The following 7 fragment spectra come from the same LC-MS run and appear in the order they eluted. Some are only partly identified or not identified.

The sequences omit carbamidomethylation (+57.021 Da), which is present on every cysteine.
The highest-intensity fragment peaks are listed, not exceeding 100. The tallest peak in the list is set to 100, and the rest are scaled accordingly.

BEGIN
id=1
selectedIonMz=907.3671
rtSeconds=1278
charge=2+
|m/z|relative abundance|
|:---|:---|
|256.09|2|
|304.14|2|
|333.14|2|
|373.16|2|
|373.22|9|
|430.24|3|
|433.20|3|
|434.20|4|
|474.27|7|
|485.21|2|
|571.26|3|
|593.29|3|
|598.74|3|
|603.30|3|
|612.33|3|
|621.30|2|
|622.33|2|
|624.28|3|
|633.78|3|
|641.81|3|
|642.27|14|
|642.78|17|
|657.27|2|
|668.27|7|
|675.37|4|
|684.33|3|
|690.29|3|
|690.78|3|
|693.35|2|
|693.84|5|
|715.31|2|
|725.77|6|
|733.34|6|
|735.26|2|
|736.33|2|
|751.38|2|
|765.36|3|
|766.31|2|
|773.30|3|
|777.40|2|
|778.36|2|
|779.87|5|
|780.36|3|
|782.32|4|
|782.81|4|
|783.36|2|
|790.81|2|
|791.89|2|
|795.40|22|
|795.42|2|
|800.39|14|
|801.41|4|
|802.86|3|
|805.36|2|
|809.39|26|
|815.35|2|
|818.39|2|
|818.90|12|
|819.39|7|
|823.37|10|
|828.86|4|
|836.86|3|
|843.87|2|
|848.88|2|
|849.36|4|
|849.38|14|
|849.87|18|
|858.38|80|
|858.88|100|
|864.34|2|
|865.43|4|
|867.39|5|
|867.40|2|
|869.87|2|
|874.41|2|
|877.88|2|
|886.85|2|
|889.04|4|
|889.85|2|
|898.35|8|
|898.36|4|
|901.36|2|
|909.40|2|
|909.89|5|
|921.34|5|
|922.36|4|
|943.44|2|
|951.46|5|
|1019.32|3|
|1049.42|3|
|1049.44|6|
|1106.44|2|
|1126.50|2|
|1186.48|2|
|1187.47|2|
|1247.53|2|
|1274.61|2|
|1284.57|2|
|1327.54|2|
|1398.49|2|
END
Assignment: SYIS[Phospho]PHSS[Phospho]PSHTPTR
Match probability: 0.85
Next best: SYIS[Phospho]PHS[Phospho]SPSHTPTR (0.15)
Chemical formula: C71H110N22O30P2
Bond coverage: 8 of 14
From protein: Autophagy-related protein 2 homolog B (ATG2B, Q96BY7)
Position in protein: 1576-1590
Order taken from the database: S1-Y2, S7-S8, P9-H11, P13-R15
Peak annotations for the first candidate: 858.88 is parent-H3PO4++ iso1, 858.38 is parent-H3PO4++, 795.40 is y7, 642.78 is y11++ iso1, 642.27 is y11++, 373.22 is y3, 474.27 is y4, 733.34 is y13-H3PO4++, 1049.44 is y9, 725.77 is y12++, 921.34 is b8-H3PO4, 951.46 is y9-H3PO4, 782.81 is y13++ iso1, 898.36 is parent-H2O++, 782.32 is y13++, 773.30 is y13-H2O++, 433.20 is b4-H3PO4, 593.29 is y11-H3PO4++, 1019.32 is b8, 777.40 is y7-H2O, 1186.48 is y10, 621.30 is internal PSHTPT

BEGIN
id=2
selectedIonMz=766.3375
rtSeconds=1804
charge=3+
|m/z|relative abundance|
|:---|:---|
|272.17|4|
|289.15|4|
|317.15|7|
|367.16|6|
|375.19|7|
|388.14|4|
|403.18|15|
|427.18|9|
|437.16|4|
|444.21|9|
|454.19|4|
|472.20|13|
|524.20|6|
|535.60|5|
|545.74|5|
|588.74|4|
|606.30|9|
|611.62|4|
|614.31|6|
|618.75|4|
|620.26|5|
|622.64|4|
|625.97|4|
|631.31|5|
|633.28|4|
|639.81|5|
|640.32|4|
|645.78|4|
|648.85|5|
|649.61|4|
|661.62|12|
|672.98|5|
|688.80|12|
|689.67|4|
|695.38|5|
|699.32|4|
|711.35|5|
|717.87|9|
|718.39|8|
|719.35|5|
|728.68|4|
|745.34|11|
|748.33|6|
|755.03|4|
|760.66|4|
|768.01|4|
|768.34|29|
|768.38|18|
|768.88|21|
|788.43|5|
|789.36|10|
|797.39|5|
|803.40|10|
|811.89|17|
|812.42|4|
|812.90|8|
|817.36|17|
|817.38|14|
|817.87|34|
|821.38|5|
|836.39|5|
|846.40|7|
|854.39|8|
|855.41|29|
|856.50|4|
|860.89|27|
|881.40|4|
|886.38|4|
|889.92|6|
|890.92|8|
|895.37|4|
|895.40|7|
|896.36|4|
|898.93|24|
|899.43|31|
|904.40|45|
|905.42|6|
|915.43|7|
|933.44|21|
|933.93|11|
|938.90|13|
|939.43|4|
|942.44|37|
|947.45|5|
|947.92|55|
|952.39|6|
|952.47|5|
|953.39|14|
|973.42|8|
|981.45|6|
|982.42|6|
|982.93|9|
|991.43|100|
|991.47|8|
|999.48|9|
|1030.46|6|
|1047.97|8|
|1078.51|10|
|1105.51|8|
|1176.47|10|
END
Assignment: SDLSSSSGSLSLSHGSSS[Phospho]LEHR
Match probability: 0.50
Next best: SDLSSSSGSLSLSHGSS[Phospho]SLEHR (0.25); SDLSSSSGSLSLSHGS[Phospho]SSLEHR (0.20)
From protein: Rho guanine nucleotide exchange factor 10 (ARHGEF10, O15013)
Position in protein: 1279-1300
Peak annotations for the first candidate: 991.43 is y19++, 947.92 is y18++, 904.40 is y17++, 942.44 is y19-H3PO4++, 899.43 is y18-H3PO4++ iso1, 855.41 is y17-H3PO4++, 860.89 is y16++, 898.93 is y18-H3PO4++, 768.88 is y15-H3PO4++ iso1, 768.38 is y15-H3PO4++, 811.89 is y16-H3PO4++, 403.18 is b4, 817.38 is y15++, 938.90 is y18-H2O++, 472.20 is b5-H2O, 688.80 is y12++, 745.34 is b16++, 1176.47 is y10, 1078.51 is y10-H3PO4, 982.93 is y19-NH3++, 1047.97 is y20++, 854.39 is y8-H3PO4, 991.47 is y9-H3PO4, 1105.51 is y21++, 375.19 is a4, 895.40 is y17-H2O++, 952.39 is y8, 982.42 is y19-H2O++, 797.39 is y7-H3PO4, 639.81 is y12-H3PO4++, 588.74 is y10++, 760.66 is parent-NH3+++, 895.37 is y7

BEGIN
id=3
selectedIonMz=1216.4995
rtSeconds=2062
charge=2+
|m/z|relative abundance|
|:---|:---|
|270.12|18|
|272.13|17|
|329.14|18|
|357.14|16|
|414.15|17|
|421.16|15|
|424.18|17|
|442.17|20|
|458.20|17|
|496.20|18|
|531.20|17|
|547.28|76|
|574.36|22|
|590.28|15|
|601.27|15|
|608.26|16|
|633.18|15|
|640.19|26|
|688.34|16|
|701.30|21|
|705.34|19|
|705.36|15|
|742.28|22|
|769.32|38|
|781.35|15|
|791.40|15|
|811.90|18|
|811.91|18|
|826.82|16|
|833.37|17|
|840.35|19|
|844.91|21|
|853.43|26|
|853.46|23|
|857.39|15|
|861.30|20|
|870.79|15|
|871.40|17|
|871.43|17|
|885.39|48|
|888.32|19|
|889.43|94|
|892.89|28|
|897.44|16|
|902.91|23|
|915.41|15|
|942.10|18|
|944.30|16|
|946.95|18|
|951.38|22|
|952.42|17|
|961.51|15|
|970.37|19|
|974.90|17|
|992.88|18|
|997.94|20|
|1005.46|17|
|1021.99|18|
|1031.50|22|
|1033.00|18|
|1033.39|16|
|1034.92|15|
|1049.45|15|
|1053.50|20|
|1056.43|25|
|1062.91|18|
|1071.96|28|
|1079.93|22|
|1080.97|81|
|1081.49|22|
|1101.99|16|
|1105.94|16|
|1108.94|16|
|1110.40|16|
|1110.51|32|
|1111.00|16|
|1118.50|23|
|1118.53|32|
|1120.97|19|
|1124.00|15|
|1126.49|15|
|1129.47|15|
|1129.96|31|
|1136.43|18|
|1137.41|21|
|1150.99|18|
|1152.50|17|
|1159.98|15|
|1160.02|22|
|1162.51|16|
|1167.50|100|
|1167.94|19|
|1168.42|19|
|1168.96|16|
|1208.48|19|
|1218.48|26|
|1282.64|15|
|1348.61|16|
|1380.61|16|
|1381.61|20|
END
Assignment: SSPGDSPSAVS[Phospho]PNLS[Phospho]PSASPTSSR
Match probability: 0.85
Next best: anything else (0.15)
Chemical formula: C92H152N28O45P2
Bond coverage: 10 of 23
From protein: Inositol 1,4,5-triphosphate receptor associated 1 (IRAG1, Q9Y6F6)
Position in protein: 175-198
Order taken from the database: D5-S6, P7-V10, P12-L14, P16-S17, A18-S19, P20-R24
Peak annotations: 1167.50 is parent-H3PO4++, 889.43 is y9, 547.28 is y5, 885.39 is b10, 1129.96 is y22++ iso1, 1056.43 is y10, 951.38 is y18++, 1381.61 is y13 iso1, 1120.97 is y22-NH3++, 329.14 is b4, 871.43 is y9-H2O, 531.20 is b6, 1152.50 is y11-NH3, 272.13 is b3, 1380.61 is y13, 357.14 is internal SPGD, 857.39 is a10, 1282.64 is y13-H3PO4, 1124.00 is y23-H3PO4++, 1129.47 is y22++, 705.36 is y7

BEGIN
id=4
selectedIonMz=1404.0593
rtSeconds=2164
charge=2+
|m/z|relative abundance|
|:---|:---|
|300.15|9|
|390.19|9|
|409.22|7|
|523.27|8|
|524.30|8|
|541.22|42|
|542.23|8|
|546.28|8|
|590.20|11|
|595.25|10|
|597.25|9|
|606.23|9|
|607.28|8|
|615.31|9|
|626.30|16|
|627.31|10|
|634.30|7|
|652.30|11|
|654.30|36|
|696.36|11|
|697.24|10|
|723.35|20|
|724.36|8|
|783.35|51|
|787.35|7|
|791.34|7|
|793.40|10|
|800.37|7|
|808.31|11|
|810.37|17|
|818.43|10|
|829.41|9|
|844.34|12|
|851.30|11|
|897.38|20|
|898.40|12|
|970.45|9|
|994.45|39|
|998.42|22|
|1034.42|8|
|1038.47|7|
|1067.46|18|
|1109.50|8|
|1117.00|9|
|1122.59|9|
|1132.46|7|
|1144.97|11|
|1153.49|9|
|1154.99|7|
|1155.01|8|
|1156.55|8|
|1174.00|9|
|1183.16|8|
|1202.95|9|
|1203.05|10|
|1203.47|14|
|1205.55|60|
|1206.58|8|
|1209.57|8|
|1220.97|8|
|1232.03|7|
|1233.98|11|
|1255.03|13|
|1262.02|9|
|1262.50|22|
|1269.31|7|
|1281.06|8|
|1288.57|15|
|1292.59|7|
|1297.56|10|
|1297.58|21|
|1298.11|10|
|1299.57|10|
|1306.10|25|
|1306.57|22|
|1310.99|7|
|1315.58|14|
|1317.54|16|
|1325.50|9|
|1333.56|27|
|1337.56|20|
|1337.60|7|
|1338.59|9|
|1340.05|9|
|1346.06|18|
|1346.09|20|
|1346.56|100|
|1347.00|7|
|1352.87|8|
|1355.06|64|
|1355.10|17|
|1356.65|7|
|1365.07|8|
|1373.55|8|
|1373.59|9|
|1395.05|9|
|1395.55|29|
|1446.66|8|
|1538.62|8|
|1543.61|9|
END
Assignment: SVCGHLENTS[Phospho]VGNS[Phospho]PNPSSAENSFR
Match probability: 0.95
Next best: nothing close
Chemical formula: C107H169N35O48P2S
Bond coverage: 14 of 24
From protein: GRAM domain-containing protein 2B (GRAMD2B, Q96HH9)
Position in protein: 212-236
Order taken from the database: S1-V2, C3-H5, S10-V11, G12-S14, P15-N16, P17-S18, S23-R25
Peak annotations: 1355.06 is parent-H3PO4++, 1205.55 is y11, 783.35 is b7, 541.22 is b5, 994.45 is y9, 654.30 is b6, 1395.55 is parent-NH3++, 998.42 is b9, 897.38 is b8, 723.35 is y6, 1067.46 is b10-H3PO4, 810.37 is y7, 626.30 is a6, 652.30 is y5, 1395.05 is parent-H2O++, 1153.49 is y21-H3PO4++, 1543.61 is y14, 1338.59 is b13-H3PO4 iso1, 1262.02 is y23-H3PO4++, 523.27 is y4, 409.22 is y3, 1310.99 is y23++, 1337.60 is b13-H3PO4, 634.30 is y5-H2O

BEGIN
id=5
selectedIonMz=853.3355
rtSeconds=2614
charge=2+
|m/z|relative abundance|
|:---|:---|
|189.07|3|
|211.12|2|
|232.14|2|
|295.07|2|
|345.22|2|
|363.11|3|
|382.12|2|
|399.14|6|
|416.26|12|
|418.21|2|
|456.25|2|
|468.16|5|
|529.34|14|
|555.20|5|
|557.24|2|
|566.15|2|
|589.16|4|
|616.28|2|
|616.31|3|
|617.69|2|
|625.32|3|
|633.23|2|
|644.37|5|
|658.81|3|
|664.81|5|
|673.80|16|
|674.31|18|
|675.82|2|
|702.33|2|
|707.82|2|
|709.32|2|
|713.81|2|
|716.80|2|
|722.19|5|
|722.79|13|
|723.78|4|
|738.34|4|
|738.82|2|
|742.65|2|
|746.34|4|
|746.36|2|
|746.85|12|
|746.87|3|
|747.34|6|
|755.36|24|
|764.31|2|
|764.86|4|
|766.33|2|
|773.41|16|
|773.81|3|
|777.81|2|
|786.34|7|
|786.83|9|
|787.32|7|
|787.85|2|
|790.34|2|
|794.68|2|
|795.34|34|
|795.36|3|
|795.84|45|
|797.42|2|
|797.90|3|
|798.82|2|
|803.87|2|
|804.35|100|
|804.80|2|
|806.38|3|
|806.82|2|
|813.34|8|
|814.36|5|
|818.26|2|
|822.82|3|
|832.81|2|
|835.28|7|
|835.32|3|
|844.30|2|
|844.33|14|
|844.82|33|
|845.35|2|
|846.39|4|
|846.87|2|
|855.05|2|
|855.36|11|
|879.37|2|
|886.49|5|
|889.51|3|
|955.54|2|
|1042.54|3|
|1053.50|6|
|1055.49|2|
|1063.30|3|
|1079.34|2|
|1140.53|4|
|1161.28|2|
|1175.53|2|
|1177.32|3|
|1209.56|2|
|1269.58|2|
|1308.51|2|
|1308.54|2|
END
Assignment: CTHS[Phospho]SS[Phospho]IEDLALGR
Match probability: 0.98
Next best: nothing close
Chemical formula: C62H106N20O30P2S
Bond coverage: 11 of 13
From protein: Glycoprotein-N-acetylgalactosamine 3-beta-galactosyltransferase 1 (C1GALT1, Q9NS00)
Position in protein: 232-245
Order taken from the database: C1-T2, G13-R14
Peak annotations: 804.35 is parent-H3PO4++, 844.82 is parent-NH3++, 674.31 is y12-H3PO4++ iso1, 673.80 is y12-H3PO4++, 773.41 is y7, 529.34 is y5, 844.33 is parent-H2O++, 722.79 is y12++, 416.26 is y4, 835.28 is b7-H3PO4, 1053.50 is y9, 399.14 is b3, 644.37 is y6, 886.49 is y8, 468.16 is b4-H3PO4, 722.19 is b6-H3PO4, 555.20 is b5-H3PO4, 1140.53 is y10, 589.16 is b9++, 1042.54 is y10-H3PO4, 1177.32 is b9, 566.15 is b4, 1209.56 is y11-H3PO4, 1079.34 is b9-H3PO4, 345.22 is y3, 955.54 is y9-H3PO4, 232.14 is y2, 764.31 is y13-H2O++

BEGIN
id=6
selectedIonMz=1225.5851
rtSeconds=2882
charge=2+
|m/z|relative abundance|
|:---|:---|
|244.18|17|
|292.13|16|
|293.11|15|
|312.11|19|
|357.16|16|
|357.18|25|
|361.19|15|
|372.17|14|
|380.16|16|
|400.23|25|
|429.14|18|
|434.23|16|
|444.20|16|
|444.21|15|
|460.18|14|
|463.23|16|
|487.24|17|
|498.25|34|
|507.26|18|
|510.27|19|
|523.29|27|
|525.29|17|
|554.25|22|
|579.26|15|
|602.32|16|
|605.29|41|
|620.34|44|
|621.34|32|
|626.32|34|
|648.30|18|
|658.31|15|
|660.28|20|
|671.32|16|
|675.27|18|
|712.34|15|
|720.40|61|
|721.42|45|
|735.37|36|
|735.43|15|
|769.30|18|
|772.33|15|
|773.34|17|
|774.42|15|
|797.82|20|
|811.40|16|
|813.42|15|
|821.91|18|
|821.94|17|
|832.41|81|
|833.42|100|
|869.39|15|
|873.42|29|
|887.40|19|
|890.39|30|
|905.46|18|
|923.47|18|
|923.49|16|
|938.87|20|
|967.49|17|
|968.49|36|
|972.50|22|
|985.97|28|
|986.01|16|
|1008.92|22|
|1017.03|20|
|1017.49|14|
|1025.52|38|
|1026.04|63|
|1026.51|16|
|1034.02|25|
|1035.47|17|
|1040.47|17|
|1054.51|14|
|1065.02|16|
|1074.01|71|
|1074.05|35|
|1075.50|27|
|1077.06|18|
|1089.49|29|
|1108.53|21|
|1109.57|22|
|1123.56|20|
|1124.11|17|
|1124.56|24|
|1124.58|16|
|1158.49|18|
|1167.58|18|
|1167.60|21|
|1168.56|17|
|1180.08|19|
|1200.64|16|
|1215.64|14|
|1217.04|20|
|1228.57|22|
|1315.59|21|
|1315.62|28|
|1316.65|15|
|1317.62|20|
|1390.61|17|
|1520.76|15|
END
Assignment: TTTPPPSQIPDPPFSS[Phospho]PITPHR
Match probability: 0.85
Next best: anything else (0.15)
Chemical formula: C107H165N28O36P
Bond coverage: 8 of 21
From protein: Neurobeachin-like protein 1 (NBEAL1, Q6ZS30)
Position in protein: 719-740
Order taken from the database: P6-I9, P10-D11, P12-S15, P17-I18, T19-R22
Peak annotations: 1074.01 is y19++, 720.40 is y6, 498.25 is b5, 1315.62 is y11, 1124.56 is y20++, 887.40 is y7, 510.27 is y4, 905.46 is b9-H2O, 923.49 is b9, 1065.02 is y19-H2O++, 658.31 is y11++, 869.39 is y7-H2O

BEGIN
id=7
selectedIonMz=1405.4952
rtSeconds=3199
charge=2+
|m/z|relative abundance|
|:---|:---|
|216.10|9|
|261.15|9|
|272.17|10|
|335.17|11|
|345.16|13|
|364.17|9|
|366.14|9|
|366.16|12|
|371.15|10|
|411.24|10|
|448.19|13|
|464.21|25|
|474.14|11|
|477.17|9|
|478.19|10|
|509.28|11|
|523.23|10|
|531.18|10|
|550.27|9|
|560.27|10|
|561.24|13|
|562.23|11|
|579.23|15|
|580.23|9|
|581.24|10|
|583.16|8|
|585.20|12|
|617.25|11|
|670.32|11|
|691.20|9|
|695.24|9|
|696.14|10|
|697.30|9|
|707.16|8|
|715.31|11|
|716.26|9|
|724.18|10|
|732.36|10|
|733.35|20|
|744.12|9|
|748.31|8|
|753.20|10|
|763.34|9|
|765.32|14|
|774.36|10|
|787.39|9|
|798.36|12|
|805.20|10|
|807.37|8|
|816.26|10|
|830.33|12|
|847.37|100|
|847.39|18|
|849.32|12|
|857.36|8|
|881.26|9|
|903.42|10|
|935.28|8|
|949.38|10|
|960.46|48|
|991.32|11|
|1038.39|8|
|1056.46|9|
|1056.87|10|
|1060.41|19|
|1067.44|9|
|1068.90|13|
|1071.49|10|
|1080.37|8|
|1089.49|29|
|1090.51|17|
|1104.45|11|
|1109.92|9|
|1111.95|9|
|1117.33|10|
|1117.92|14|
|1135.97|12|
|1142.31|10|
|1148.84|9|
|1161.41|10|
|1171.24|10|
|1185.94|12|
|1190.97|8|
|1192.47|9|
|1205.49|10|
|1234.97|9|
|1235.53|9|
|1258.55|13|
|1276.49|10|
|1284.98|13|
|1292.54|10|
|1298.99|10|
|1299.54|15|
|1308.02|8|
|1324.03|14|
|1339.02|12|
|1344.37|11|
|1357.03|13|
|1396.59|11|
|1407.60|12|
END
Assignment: NTFTDWS[Phospho]DNDS[Phospho]DYEIDDQDLNK
Match probability: 0.80
Next best: NTFTDWSDNDS[Phospho]DY[Phospho]EIDDQDLNK (0.10); NTFTDWS[Phospho]DNDSDY[Phospho]EIDDQDLNK (0.05)
From protein: La-related protein 1B (LARP1B, Q659C4)
Position in protein: 426-447
Peak annotations for the first candidate: 847.37 is y7, 960.46 is y8, 1089.49 is y9, 464.21 is b4, 579.23 is b5, 765.32 is b6, 561.24 is b5-H2O, 345.16 is b3-H2O, 474.14 is internal DDQD, 335.17 is a3, 732.36 is y6, 1161.41 is b9, 949.38 is b8-H3PO4, 1071.49 is y9-H2O, 216.10 is b2, 261.15 is y2, 1235.53 is y10-NH3

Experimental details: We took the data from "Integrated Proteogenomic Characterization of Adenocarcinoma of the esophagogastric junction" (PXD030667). The sample is from Homo sapiens. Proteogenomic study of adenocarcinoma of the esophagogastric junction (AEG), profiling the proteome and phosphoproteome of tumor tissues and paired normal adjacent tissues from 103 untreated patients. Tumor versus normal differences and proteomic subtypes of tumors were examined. Enzyme used for proteolysis: trypsin. Instrument of acquisition: autoflex.